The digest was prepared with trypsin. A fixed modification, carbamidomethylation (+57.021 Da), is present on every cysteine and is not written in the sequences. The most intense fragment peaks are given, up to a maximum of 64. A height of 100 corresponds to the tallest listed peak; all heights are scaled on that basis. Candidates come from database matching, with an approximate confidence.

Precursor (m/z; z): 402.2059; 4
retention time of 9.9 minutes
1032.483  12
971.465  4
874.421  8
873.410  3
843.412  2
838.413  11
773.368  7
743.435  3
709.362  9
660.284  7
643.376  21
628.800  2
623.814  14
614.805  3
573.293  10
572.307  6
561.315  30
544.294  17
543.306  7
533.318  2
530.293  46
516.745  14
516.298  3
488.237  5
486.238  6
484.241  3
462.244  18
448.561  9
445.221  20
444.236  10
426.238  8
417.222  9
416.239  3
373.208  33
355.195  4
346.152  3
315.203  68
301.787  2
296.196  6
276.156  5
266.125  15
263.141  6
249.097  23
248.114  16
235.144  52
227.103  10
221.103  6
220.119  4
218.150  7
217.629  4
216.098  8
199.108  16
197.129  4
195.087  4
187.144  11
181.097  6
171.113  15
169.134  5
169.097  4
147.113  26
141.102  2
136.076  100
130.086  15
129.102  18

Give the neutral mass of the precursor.
Neutral mass = 4 × (m/z − 1.00728) = 1604.794 Da.

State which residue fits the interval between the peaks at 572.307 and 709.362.
The residue mass of histidine (H) is 137.059, which matches the gap of 137.055.

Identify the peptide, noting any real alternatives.
VYPTIGHEHAQPEK (0.99)

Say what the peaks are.
y_1-18 (129.102) | y_1-17 (130.086) | immonium Y (136.076) | y_1 (147.113) | int IG (171.113) | int PT-18 (181.097) | int GH (195.087) | int PT (199.108) | int PE (227.103) | a_2 (235.144) | b_2 (263.141) | y_2 (276.156) | y_3-18 (355.195) | y_3 (373.208) | y_12^3+ (448.561) | y_4-17 (484.241) | y_8^2+ (488.237) | y_9^2+ (516.745) | y_5 (572.307) | y_10^2+ (573.293) | y_11-18^2+ (614.805) | y_11^2+ (623.814) | y_6 (709.362) | y_7 (838.413) | y_9 (1032.483)
Likely also present: QHPVVISQPAK (3+), giving y_2 (218.150) | b_2 (266.125) | y_3 (315.203) | b_4 (462.244) | y_5 (530.293) | b_5 (561.315) | y_6 (643.376)